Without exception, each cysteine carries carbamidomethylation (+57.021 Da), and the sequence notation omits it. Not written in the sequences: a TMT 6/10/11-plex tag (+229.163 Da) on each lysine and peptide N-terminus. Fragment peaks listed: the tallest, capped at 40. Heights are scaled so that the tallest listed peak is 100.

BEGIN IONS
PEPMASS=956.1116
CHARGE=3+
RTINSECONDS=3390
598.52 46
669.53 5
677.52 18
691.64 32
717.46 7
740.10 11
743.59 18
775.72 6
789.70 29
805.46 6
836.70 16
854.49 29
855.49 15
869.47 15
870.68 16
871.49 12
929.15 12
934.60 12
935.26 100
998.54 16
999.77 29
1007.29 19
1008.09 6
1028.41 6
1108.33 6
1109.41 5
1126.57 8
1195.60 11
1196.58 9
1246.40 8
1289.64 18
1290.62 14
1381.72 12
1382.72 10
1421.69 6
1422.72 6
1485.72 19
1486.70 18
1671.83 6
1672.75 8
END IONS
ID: TQSGNHPEDWPVYQEGCM[+15.9949]EK
Confidence: 0.99
Mods: oxidation on M18
Monoisotopic mass: 2865.3104 Da
Error: +0.9 ppm
Bond coverage: 12 of 19
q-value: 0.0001
Protein: CD82 antigen (CD82, P27701)
Location: 200-219
Ions assigned:
m/z 869.47: y5
m/z 998.54: y6
m/z 1126.57: y7
m/z 1289.64: y8
m/z 1485.72: y10
m/z 743.59: y10(2+)
m/z 1671.83: y11
m/z 836.70: y11(2+)
m/z 1007.29: y14(2+)
m/z 717.46: b5
m/z 854.49: b6
m/z 1195.60: b9
m/z 598.52: b9(2+)
m/z 1381.72: b10
m/z 691.64: b10(2+)
m/z 740.10: b11(2+)
m/z 789.70: b12(2+)
m/z 935.26: b14(2+)
m/z 999.77: b15(2+)
m/z 1028.41: b16(2+)
m/z 1108.33: b17(2+)
m/z 1246.40: b19(2+)
m/z 934.60: b7-NH3
m/z 855.49: b6 iso1
m/z 1196.58: b9 iso1
m/z 1290.62: y8 iso1
m/z 1382.72: b10 iso1
m/z 1486.70: y10 iso1

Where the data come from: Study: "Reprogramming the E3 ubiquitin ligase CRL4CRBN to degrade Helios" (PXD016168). This sample is of Homo sapiens origin. Conditions of this sample: run type: fraction series; strain: Jurkat; material: cells; health: T-cell acute lymphoblastic leukemia cell line; time: 4 hours; tmt channels: vehicle (DMSO) x3, ALV1 1 µM, ALV2 1 µM; fraction: 10. Digestion: trypsin. Mass spectrometer Orbitrap Fusion Lumos, fragmentation CID. Expect fragment mass errors of up to 0.5 m/z.